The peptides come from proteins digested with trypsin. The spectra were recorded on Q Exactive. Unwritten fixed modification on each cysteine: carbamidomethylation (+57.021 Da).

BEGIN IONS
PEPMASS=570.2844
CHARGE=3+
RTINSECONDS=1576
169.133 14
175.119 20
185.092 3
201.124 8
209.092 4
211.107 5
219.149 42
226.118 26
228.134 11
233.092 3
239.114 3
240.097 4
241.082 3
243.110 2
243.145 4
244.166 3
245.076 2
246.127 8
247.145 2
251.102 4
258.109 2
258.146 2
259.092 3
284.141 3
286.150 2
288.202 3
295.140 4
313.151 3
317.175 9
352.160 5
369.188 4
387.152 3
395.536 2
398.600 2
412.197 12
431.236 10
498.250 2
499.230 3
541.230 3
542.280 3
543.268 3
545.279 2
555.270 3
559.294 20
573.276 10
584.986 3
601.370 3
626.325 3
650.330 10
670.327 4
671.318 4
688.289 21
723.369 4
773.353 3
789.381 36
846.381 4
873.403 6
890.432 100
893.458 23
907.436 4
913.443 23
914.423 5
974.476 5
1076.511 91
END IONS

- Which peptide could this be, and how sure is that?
  1. VFGSNKWTTEQQQR (very high)

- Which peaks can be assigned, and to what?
  175.119 (y1), 431.236 (y3), 559.294 (y4), 789.381 (y6), 890.432 (y7), 1076.511 (y8), 247.145 (b2), 317.175 (b6++), 670.327 (y5-H2O), 873.403 (y7-NH3), 219.149 (a2), 240.097 (EQ-H2O internal), 243.145 (NK internal), 258.109 (EQ internal)